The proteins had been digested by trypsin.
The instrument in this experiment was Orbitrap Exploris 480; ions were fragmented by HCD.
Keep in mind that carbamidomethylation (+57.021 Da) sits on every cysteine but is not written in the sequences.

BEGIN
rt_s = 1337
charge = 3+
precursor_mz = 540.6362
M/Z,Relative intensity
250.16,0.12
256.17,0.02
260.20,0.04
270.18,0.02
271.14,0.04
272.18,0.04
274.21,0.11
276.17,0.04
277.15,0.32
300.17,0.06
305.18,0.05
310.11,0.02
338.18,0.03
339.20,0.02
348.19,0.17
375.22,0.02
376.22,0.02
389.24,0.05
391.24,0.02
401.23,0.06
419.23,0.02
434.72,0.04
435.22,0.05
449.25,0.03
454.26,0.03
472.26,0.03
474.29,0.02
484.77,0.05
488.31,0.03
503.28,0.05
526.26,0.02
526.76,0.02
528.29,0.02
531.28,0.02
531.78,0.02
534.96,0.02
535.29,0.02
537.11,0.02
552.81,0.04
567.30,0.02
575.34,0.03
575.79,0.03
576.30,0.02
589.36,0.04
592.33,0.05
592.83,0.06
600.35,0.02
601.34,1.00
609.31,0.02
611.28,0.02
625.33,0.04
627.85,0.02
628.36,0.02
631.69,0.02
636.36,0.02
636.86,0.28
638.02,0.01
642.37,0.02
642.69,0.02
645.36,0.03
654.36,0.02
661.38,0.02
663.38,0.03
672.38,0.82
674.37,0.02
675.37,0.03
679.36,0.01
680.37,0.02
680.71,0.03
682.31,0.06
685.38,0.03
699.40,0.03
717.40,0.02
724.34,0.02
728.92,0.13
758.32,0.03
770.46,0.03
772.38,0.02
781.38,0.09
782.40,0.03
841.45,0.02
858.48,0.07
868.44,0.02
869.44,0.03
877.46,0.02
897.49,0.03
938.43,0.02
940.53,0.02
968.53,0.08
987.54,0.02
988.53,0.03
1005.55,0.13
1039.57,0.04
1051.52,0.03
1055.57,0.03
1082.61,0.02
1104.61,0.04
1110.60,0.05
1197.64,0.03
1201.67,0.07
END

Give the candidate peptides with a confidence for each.
YLAAPVFGRPTAAASK
Posterior probability: 99%
Alternative assignments: none found

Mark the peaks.
m/z 256.17: internal LAA
m/z 277.15: b2
m/z 305.18: y3
m/z 339.20: internal AAPV
m/z 348.19: b3
m/z 376.22: y4
m/z 401.23: y8++
m/z 419.23: b4
m/z 503.28: y10++
m/z 528.29: b10-NH3++
m/z 531.28: y6-NH3
m/z 534.96: parent-NH3+++
m/z 535.29: parent-NH3+++ 13C
m/z 552.81: y11++
m/z 592.33: y12-H2O++
m/z 592.83: y12-NH3++
m/z 601.34: y12++
m/z 627.85: y13-H2O++
m/z 628.36: y13-H2O++ 13C
m/z 636.86: y13++
m/z 645.36: y7
m/z 663.38: y14-H2O++
m/z 672.38: y14++
m/z 728.92: y15++
m/z 841.45: y9-NH3
m/z 858.48: y9
m/z 987.54: y10-H2O
m/z 1005.55: y10
m/z 1055.57: b10-NH3
m/z 1104.61: y11
m/z 1201.67: y12

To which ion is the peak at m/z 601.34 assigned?
Peak m/z 601.34 -> y12++: the last 12 residues (PVFGRPTAAASK), charge 2+.

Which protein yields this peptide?
3-hydroxyisobutyrate dehydrogenase family protein (MXAN_4748, Q1D363), residues 115 to 130.